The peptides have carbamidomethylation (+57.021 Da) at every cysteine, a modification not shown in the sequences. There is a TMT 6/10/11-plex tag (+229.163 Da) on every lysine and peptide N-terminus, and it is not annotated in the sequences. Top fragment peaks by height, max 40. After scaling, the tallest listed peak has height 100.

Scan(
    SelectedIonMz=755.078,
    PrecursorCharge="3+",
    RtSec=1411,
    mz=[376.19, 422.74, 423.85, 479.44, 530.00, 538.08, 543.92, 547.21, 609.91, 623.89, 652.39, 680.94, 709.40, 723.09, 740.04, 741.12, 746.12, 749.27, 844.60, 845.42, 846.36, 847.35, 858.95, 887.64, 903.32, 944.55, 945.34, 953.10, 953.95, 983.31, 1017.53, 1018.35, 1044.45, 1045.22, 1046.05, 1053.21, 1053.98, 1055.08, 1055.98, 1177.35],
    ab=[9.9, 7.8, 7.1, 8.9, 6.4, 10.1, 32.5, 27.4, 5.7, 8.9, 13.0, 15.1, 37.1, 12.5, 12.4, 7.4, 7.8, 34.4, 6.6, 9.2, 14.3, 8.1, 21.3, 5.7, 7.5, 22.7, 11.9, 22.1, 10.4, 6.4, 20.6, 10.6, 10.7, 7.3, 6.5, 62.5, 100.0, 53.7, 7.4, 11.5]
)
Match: EGAKLECGGGPW[+15.9949]GNK
P(correct): 75%
Next best: none
Identified fragments: b10++ 709.40, y4 749.27, b6++ 543.92, y3 547.21, b14++ 944.55, y14++ 953.10, b12++ 858.95, y8 1017.53, b9++ 680.94, y5 846.36, b8++ 652.39, y9 1177.35, y8 isotope 1018.35, y1 376.19, b7++ 623.89, b5++ 479.44, y5 isotope 847.35, b4++ 422.74, y6 903.32, b4 844.60, b13++ 887.64

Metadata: Species: Homo sapiens. Proteomes of 54 non-small cell lung cancer cell lines, classed by measured migration speed, were profiled to find genes whose expression differs between fast- and slow-migrating cells. Cell lines were multiplexed with TMT10plex together with a pooled reference, and each plex was fractionated before LC-MS. Sample conditions: material: cultured cells (cell lysate); medium: RPMI with 10% FBS. Digestion was done with trypsin. Measured on Orbitrap Fusion Lumos (CID). The fragment scans are low resolution (about ±0.5 m/z).